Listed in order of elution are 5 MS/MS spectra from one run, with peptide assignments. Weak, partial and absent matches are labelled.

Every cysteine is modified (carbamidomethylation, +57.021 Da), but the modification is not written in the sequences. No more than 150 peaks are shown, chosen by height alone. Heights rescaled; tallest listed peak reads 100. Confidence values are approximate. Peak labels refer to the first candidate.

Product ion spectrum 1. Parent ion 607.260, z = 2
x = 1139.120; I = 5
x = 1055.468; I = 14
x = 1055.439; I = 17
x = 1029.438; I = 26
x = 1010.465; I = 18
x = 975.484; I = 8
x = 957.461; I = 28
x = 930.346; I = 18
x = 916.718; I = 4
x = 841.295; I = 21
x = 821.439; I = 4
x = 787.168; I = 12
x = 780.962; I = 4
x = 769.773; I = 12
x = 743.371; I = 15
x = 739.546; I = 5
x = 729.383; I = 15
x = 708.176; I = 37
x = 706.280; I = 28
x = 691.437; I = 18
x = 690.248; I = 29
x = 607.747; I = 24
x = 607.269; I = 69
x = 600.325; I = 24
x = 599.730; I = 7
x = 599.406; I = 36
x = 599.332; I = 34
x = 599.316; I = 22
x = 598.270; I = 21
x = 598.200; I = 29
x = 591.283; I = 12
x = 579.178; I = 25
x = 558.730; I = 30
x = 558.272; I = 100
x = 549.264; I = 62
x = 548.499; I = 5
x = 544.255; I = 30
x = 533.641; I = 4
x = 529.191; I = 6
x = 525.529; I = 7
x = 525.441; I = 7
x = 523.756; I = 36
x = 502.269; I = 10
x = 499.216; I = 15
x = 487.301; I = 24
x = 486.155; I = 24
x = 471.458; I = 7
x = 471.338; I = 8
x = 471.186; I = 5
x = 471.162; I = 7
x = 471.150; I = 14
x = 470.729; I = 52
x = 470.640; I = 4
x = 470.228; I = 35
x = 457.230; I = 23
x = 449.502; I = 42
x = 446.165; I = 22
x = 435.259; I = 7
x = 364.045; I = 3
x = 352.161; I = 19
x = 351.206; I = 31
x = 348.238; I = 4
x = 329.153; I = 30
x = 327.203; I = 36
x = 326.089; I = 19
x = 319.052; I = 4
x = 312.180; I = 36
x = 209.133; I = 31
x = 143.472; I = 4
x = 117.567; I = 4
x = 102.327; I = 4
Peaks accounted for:
502.269 → y4
599.316 → y5
1055.439 → y9
841.295 → b8
957.461 → y9-H3PO4
558.272 → parent-H3PO4^2
Likeliest peptide: ASS[+79.9663]TSTPEPTR (prob. 0.30); alternatively ASST[+79.9663]STPEPTR (prob. 0.25); alternatively ASSTS[+79.9663]TPEPTR (prob. 0.20); alternatively AS[+79.9663]STSTPEPTR (prob. 0.10)
The doubt is over which residue is modified.

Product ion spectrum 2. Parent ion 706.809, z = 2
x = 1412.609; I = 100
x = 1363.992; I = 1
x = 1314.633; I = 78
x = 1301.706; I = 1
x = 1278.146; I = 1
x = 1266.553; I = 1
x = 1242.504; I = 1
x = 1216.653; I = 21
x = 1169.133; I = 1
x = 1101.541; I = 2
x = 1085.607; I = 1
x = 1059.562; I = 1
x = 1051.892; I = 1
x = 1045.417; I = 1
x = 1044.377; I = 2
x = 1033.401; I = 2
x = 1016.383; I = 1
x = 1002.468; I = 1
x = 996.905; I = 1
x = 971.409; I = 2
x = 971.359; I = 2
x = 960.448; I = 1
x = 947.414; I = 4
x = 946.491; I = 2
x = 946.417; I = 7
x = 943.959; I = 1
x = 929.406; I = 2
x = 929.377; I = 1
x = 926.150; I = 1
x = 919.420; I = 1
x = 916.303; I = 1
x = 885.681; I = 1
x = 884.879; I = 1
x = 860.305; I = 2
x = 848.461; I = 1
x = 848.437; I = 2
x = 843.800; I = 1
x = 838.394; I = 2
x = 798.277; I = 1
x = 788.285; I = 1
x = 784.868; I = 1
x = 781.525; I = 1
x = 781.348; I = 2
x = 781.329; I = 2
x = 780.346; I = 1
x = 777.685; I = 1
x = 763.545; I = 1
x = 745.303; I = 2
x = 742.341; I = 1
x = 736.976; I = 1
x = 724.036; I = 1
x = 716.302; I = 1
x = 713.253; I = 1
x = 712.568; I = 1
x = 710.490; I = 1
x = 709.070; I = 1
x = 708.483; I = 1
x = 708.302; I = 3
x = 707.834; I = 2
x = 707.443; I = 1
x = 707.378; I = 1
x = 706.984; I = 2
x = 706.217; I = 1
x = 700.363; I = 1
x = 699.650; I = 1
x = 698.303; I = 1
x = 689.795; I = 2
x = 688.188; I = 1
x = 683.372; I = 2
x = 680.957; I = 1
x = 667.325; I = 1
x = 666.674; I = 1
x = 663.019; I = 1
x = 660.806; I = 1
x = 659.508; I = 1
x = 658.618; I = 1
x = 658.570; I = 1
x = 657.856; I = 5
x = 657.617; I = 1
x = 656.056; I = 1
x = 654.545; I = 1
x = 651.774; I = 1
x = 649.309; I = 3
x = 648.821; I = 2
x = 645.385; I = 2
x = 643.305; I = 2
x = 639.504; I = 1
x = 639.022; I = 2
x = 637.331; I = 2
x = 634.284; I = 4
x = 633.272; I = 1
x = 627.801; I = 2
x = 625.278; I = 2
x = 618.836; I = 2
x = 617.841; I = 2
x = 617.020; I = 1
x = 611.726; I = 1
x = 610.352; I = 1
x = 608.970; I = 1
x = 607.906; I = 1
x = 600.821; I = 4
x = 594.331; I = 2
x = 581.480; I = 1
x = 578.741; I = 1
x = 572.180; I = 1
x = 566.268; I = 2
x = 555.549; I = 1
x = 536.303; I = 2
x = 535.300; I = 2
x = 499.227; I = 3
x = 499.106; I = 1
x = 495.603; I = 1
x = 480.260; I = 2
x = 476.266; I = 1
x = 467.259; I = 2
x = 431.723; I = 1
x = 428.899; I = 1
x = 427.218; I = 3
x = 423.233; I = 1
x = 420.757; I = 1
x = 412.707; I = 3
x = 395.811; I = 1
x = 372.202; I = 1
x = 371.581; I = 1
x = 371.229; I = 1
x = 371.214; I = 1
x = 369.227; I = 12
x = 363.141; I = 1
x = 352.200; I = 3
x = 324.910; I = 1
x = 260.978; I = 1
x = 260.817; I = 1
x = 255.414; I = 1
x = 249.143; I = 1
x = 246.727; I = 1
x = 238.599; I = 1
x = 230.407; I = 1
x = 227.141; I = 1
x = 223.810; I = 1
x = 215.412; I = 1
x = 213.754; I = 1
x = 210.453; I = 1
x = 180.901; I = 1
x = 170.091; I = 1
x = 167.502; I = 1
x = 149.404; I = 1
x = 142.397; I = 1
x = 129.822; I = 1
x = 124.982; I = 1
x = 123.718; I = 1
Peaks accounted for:
369.227 → y3
633.272 → y5
1242.504 → y10
780.346 → b7
1044.377 → b9
352.200 → y3-NH3
535.300 → y5-H3PO4
716.302 → y6-H3PO4
946.417 → b9-H3PO4
698.303 → parent-NH3^2
1412.609 → parent
947.414 → b9-H3PO4 M+1
Likeliest peptide: GLSGQRT[+79.9663]PS[+79.9663]PPR (prob. 0.45); alternatively GLS[+79.9663]GQRTPS[+79.9663]PPR (prob. 0.40)
The doubt is over which residue is modified.

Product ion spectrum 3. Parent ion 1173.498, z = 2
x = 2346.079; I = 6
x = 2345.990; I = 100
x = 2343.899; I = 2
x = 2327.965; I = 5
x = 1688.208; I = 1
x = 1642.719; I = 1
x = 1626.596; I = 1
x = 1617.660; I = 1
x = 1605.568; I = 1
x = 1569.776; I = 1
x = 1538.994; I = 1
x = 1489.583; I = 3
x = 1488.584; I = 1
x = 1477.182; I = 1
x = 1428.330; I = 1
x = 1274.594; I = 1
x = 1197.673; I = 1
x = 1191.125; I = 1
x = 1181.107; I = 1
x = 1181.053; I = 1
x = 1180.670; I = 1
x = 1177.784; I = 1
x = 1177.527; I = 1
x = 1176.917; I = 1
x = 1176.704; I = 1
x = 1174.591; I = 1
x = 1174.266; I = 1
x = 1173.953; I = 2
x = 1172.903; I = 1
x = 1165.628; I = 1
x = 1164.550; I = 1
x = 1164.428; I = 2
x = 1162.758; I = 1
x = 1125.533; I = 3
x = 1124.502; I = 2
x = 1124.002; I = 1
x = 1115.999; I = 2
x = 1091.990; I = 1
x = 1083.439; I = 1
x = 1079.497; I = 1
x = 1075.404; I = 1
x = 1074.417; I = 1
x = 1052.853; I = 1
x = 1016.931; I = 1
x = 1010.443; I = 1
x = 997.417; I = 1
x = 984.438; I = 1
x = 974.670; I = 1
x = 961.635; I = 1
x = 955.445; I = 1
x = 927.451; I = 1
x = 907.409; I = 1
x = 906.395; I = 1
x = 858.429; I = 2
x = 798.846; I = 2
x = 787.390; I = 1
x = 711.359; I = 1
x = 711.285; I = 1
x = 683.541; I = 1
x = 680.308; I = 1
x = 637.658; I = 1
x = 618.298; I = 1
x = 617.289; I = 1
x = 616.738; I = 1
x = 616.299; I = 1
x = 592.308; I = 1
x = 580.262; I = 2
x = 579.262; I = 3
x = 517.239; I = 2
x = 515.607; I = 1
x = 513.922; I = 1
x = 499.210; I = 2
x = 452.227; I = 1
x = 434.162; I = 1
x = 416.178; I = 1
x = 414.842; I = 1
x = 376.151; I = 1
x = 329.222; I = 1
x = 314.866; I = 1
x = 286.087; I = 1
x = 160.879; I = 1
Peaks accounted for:
579.262 → y5
680.308 → y6
906.395 → y8
1488.584 → y13
416.178 → b5
616.299 → b7
858.429 → b9
499.210 → b6-H2O
711.359 → b8-H2O
955.445 → b10-NH3
2345.990 → parent
580.262 → y5 M+1
Likeliest peptide: AAGDTTVIENSDVS[+79.9663]PETESSEK (prob. 0.50); alternatively AAGDTTVIENS[+79.9663]DVSPETESSEK (prob. 0.05)
The doubt is over which residue is modified.

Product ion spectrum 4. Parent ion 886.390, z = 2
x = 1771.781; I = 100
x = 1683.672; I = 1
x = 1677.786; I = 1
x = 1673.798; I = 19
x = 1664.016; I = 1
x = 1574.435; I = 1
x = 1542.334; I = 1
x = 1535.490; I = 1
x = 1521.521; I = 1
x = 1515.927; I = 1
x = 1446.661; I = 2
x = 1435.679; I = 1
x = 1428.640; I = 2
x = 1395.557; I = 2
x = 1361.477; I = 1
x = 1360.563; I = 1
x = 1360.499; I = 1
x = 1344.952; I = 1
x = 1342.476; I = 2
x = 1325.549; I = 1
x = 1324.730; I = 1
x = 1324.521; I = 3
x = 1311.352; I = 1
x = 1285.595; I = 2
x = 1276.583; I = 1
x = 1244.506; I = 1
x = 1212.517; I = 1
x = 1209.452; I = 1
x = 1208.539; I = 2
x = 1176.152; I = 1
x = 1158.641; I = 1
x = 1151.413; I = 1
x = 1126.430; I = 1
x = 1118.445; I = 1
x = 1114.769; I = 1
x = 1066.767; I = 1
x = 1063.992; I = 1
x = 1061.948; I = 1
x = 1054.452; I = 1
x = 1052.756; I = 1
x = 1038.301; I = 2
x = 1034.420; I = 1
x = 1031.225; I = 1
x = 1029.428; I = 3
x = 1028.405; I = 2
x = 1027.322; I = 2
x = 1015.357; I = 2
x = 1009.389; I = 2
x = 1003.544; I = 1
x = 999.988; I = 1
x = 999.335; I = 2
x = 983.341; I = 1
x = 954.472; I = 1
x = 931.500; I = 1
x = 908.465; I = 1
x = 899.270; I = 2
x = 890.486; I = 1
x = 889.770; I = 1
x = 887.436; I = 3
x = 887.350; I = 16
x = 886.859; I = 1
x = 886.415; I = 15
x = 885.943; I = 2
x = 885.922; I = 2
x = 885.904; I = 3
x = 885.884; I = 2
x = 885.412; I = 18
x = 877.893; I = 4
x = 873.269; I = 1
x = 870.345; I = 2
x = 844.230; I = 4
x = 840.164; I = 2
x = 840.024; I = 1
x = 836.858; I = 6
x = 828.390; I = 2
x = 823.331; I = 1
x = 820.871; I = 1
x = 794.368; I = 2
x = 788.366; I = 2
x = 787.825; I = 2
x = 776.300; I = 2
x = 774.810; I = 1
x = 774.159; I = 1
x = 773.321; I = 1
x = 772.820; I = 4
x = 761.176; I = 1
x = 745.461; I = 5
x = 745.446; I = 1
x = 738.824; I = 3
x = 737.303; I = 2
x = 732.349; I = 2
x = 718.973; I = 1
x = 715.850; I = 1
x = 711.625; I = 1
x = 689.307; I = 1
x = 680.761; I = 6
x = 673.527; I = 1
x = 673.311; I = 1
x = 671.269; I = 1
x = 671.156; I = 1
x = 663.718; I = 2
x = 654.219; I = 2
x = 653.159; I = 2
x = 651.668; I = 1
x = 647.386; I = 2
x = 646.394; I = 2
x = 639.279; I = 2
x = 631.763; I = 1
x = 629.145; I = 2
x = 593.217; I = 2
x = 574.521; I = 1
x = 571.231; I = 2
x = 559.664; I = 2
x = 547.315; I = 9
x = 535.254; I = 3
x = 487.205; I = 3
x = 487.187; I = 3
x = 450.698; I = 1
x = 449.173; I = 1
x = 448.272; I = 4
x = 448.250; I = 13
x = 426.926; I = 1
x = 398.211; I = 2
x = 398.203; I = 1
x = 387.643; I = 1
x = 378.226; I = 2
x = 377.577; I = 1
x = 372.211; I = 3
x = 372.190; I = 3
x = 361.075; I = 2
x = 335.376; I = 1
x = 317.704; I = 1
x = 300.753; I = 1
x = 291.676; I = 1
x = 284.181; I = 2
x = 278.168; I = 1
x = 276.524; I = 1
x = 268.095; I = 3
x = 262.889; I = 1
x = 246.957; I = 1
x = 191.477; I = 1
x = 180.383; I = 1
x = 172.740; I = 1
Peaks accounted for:
448.250 → y4
547.315 → y5
646.394 → y6
745.461 → y7
1003.544 → y9
772.820 → y14^2
836.858 → y15^2
372.190 → b4
487.205 → b5
654.219 → b6
1027.322 → b9
1324.521 → b12
1395.557 → b13
1446.661 → y14-H3PO4
671.269 → b7-H3PO4
1028.405 → b10-H3PO4
877.893 → parent-NH3^2
1771.781 → parent
773.321 → y14^2 M+1
Likeliest peptide: VQGSDS[+79.9663]DEEVVVATTR (prob. 0.95)
Modifications: phosphorylation on S6
Elemental formula: C68H115N20O33P
Intensity explained: 43%
Backbone bonds with an ion: 11 of 15
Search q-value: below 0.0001

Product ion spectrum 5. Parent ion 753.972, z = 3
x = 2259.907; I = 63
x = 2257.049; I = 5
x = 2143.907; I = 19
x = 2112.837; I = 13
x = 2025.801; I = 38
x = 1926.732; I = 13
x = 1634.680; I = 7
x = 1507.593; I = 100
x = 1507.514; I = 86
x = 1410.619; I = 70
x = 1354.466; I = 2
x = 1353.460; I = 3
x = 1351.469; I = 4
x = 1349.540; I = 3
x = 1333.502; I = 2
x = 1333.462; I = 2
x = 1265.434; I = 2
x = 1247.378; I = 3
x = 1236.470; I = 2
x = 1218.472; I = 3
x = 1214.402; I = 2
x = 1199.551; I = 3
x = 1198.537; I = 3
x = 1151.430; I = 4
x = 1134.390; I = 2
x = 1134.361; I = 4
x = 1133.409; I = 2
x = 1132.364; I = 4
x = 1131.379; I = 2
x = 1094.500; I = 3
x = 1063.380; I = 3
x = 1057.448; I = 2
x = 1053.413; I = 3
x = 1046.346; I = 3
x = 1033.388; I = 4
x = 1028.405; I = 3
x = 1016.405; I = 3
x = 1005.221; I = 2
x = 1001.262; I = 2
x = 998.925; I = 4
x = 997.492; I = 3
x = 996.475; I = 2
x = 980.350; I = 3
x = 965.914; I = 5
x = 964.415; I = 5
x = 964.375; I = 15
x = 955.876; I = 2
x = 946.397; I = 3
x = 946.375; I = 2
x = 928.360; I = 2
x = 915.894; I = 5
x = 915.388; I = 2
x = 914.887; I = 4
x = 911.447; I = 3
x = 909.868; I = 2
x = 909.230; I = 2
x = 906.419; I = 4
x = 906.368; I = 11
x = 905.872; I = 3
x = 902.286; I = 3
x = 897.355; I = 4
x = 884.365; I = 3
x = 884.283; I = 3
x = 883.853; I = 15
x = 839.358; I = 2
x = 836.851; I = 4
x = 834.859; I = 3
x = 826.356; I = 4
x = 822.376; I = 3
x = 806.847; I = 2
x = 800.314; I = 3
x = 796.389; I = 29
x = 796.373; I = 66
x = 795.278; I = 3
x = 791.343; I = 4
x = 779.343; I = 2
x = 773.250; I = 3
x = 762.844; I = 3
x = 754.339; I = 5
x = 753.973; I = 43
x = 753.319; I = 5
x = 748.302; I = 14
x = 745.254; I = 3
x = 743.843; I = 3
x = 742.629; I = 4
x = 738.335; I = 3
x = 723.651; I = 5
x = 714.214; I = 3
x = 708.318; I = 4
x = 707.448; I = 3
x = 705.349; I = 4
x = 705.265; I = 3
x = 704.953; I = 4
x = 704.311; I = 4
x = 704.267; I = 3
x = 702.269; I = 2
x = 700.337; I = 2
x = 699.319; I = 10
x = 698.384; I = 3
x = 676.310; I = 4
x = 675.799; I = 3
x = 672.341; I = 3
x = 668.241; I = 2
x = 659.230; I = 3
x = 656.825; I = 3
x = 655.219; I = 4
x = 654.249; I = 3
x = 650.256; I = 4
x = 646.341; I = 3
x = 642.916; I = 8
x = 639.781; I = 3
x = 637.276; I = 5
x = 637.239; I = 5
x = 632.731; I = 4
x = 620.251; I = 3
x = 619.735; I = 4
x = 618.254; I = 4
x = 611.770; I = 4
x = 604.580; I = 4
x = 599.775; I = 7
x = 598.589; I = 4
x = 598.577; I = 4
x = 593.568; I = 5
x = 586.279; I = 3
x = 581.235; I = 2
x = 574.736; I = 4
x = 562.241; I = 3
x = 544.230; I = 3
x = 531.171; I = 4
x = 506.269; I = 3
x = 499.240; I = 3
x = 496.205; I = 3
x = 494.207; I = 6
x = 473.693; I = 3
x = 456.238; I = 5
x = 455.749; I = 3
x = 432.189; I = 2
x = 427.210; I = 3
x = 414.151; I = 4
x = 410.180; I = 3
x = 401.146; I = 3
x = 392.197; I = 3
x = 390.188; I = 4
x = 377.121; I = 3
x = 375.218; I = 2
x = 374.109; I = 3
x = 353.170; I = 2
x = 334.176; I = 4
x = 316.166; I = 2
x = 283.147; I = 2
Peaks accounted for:
427.210 → y3
699.319 → y6
796.373 → y7
1198.537 → y11
599.775 → y11^2
883.853 → y16^2
1926.732 → y17
642.916 → y17^3
2025.801 → y18
2112.837 → y19
704.953 → y19^3
334.176 → b3
494.207 → b4
410.180 → y3-NH3
779.343 → y7-NH3
1094.500 → y10-NH3
762.844 → y14-H3PO4^2
834.859 → y16-H3PO4^2
914.887 → y17-H3PO4^2
964.415 → y18-H3PO4^2
316.166 → b3-H2O
620.251 → b6-H2O
964.375 → b9-H3PO4
1131.379 → b10-H2O
1132.364 → b10-NH3
748.302 → parent-NH3^3
753.973 → parent^3
2259.907 → parent
915.388 → y17-H3PO4^2 M+1
915.894 → y17-H3PO4^2 M+2
1199.551 → y11 M+1
Likeliest peptide: FSVCGSS[+79.9663]QESDSLPNSAHDR (prob. 0.35); alternatively FSVCGS[+79.9663]SQESDSLPNSAHDR (prob. 0.35); alternatively FSVCGSSQESDS[+79.9663]LPNSAHDR (prob. 0.10); alternatively FSVCGSSQES[+79.9663]DSLPNSAHDR (prob. 0.10)
The doubt is over which residue is modified.

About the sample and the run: The sample was prepared from Homo sapiens. Experimental condition: strain: HEK293T; material: cell lysate; extract: TiO2 phosphopeptide enrichment. Enzyme used for proteolysis: trypsin.